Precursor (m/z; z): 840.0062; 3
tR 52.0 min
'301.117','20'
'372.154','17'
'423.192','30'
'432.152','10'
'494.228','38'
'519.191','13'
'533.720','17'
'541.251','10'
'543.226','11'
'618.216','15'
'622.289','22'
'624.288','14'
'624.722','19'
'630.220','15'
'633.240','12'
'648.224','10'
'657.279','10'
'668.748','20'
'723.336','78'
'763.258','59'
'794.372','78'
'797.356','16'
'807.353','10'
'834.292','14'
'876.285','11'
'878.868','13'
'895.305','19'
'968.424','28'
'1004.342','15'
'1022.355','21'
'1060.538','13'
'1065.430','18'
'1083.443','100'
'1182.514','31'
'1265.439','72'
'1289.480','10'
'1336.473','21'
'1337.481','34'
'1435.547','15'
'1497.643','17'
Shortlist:
1) NADMSEDMQQDAVDC[Propionamide]ATQAM[Oxidation]EK (confidence 99%)
Modifications: propionamide on C15 and oxidation on M20
Error: +8.1 ppm
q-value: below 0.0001
Protein match: Dynein light chain 2, cytoplasmic (DYNLL2, Q96FJ2)
Organism: Homo sapiens
Neutral mass: 2516.997 Da
Annotated peaks: 301.117: b3 | 372.154: int. QQD | 423.192: y3 | 432.152: b4 | 494.228: y4 | 519.191: b5 | 533.720: y9-NH3^2+ | 622.289: y5 | 630.220: b6-H2O | 648.224: b6 | 723.336: y6 | 763.258: b7 | 794.372: y7 | 876.285: b8-H2O | 968.424: y8 | 1004.342: b9-H2O | 1022.355: b9 | 1065.430: y9-H2O | 1083.443: y9 | 1182.514: y10 | 1265.439: b11 | 1336.473: b12 | 1435.547: b13

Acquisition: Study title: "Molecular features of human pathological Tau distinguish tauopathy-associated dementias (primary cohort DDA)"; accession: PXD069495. Sample species: Homo sapiens. Conditions of this sample: material: cerebral cortex; clinical group: Alzheimer disease; extract: sarkosyl-insoluble fraction. Proteins were proteolysed with trypsin. Analysis was carried out on timsTOF Pro.